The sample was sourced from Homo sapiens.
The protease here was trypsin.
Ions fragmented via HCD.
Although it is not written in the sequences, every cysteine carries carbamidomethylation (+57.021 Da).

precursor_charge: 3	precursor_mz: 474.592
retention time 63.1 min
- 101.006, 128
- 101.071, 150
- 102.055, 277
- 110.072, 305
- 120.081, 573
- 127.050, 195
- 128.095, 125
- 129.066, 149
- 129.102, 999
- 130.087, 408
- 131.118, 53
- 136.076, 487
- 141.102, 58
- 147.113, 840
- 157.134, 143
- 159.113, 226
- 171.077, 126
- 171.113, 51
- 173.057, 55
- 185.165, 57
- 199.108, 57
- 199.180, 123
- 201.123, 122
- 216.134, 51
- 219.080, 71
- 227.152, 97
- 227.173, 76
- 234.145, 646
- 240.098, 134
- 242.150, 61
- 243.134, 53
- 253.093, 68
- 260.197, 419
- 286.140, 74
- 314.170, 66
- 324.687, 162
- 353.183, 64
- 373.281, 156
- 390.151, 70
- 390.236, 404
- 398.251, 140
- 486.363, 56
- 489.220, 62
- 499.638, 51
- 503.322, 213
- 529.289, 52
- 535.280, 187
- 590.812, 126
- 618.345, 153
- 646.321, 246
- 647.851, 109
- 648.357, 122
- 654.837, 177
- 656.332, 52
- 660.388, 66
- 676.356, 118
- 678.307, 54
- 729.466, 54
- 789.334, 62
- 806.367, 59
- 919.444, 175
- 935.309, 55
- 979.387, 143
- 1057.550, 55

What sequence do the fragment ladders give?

The precursor sits at m/z 474.592 with charge 3+, so the neutral mass is 1420.754 Da.

y ladder, starting at 19.018 for water plus a proton, read from the C-terminus:
y1 147.113: +128.095 = K
y2 234.145: +87.032 = S
y ion 390.236: +156.091 = a gap that could be R, or G + V
y ion 503.322: +113.086 = L/I
y ion 618.345: +115.023 = D
Delta (MH+ - last y): 803.42 = an unresolved gap

b ladder from the N-terminus, baseline proton = 1.007:
b2 242.150: +241.143 = a gap that could be L/I + Q
b3 398.251: +156.101 = R
b4 529.289: +131.038 = M
b5 676.356: +147.067 = F
b7 919.444: +243.088 = a gap that could be D + Q, or E + N, or G + W

b 676.356 plus y 618.345 differs from the neutral mass plus two protons by 128.07 = Q

Putting the steps together: [241.143 Da]RMFQDL[156.091 Da]SK. This is not a full sequence. L stands for leucine or isoleucine, which have the same mass.

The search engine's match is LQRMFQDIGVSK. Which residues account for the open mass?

241.143 = LQ (calculated 241.143)
156.091 = GV (calculated 156.090)
Calculated mass 1420.750 Da; observed 1420.754 Da.

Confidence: 99%
Interpreted peaks: 129.102 [y1-H2O]; 147.113 [y1]; 234.145 [y2]; 120.081 [imm(F)]; 130.087 [y1-NH3]; 390.236 [y4]; 646.321 [y11-NH3²⁺]; 503.322 [y5]; 654.837 [y11²⁺]; 919.444 [b7]; 618.345 [y6]; 101.071 [imm(Q)]; 398.251 [b3]; 590.812 [y10²⁺]; 676.356 [b5]; 286.140 [internal DIG]; 242.150 [b2]; 529.289 [b4]; 216.134 [y2-H2O]